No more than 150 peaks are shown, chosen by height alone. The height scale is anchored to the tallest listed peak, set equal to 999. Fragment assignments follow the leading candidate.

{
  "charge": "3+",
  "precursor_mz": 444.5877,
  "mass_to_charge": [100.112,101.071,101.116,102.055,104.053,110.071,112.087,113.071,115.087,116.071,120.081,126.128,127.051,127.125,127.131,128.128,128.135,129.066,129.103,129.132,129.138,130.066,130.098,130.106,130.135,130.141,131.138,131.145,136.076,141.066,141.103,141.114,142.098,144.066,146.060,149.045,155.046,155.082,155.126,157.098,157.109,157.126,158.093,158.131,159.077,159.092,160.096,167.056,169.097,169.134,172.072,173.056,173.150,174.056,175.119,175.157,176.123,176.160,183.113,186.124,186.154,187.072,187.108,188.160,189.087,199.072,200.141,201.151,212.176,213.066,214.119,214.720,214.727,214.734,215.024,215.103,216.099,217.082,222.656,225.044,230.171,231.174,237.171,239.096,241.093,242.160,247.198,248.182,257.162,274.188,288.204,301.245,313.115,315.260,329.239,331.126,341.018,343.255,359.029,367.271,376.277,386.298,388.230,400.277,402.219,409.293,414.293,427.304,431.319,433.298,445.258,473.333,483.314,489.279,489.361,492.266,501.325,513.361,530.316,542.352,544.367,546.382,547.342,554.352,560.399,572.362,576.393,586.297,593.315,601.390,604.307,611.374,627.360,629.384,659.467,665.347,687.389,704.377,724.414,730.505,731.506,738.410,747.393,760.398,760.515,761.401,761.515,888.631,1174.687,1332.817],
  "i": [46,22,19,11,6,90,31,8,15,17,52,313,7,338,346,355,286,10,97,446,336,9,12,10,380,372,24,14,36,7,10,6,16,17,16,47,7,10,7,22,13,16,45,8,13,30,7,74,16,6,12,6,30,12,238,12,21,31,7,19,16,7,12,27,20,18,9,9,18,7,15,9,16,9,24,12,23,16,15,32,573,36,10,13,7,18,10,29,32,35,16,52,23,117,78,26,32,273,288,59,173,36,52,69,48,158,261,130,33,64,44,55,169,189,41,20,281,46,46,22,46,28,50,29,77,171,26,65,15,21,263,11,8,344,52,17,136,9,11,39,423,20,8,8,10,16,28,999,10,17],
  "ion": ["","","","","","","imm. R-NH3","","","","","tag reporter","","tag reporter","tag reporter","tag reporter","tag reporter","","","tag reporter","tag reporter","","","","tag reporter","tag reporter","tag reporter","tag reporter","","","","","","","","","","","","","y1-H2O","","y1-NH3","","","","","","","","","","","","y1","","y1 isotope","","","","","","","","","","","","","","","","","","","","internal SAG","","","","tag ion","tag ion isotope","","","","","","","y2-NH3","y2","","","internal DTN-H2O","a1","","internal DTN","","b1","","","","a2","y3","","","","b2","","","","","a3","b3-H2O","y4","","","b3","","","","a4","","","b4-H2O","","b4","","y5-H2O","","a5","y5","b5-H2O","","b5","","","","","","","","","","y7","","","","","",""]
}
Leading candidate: [+229.1629]-LASAGVDTNVR (confidence 99%)
Modifications: a TMT 6/10/11-plex tag on the N-terminus
Theoretical neutral mass: 1330.7408 Da
Error: +0.4 ppm
Intensity explained: 59%
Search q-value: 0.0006
Measured neutral mass: 1330.741 Da
Stretches of unproven order: none

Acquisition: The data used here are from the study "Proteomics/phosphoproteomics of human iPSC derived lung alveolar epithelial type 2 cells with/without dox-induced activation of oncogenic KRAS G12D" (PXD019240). Organism of origin: Homo sapiens. Human iPSC-derived alveolar epithelial type 2 cells (iAEC2s) engineered with a doxycycline-inducible oncogenic KRAS G12D cassette were used to model the earliest events of lung adenocarcinoma initiation. Dox-exposed and vehicle-exposed cells were compared by TMT-labelled deep proteomics and phosphoproteomics; all eight samples were pooled in one TMT set, so every run holds both conditions. Conditions of this sample: strain: iPSC line with NKX2-1 GFP and SFTPC tdTomato reporters; material: iPSC-derived alveolar epithelial type 2 cells; genotype: doxycycline-inducible KRAS G12D in AAVS1; extract: whole proteome; tmt mix: doxycycline vs vehicle. enzyme=trypsin. Spectrometer: Q Exactive HF-X. These are deconvoluted peaks, so an ion of higher charge, the precursor included, can appear at its 1+ m/z.